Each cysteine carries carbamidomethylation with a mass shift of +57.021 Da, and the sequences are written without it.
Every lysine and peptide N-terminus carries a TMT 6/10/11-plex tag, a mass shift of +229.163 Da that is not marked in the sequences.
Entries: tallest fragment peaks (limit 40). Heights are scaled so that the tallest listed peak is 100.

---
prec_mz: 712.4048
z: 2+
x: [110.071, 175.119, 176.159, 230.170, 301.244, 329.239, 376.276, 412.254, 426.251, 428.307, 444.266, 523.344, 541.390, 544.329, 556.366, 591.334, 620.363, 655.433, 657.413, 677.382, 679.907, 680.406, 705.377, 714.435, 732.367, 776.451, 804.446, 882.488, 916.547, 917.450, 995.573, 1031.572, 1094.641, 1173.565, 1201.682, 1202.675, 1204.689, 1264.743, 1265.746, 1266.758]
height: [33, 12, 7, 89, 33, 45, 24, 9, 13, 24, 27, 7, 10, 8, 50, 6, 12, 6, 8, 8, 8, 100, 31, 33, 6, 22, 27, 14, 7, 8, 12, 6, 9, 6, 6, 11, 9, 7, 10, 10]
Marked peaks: 680.41: precursor-CH4SO^2+, 230.17: tag ion, 556.37: y3-CH4SO, 329.24: b1, 301.24: a1, 705.38: b4, 444.27: b2, 804.45: b5, 376.28: y1, 776.45: a5, 426.25: b2-H2O, 620.36: y3, 677.38: a4, 916.55: y6-CH4SO, 655.43: y4-CH4SO, 1031.57: y7-CH4SO, 591.33: b3
Peptide: VDFNVPM(+15.99)K
How sure: confident, 99%
Chemical formula: C59[13C]8H108N12[15N]2O17S
Calculated monoisotopic mass: 1422.7947 Da
Intensity explained: 66%
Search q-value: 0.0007
Order not fixed by the main ion series: P6-M7

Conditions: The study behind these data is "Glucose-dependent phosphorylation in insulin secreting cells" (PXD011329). Sampled organism(s): Rattus norvegicus. Sample details: strain: INS-1E; material: cell lysate; medium: Krebs-Ringer bicarbonate HEPES buffer; multiplexed conditions: high glucose 16.7 mM and low glucose 2.5 mM at 5, 30 and 60 min. The peptides result from digestion with trypsin. Acquisition was done on LTQ Orbitrap Elite.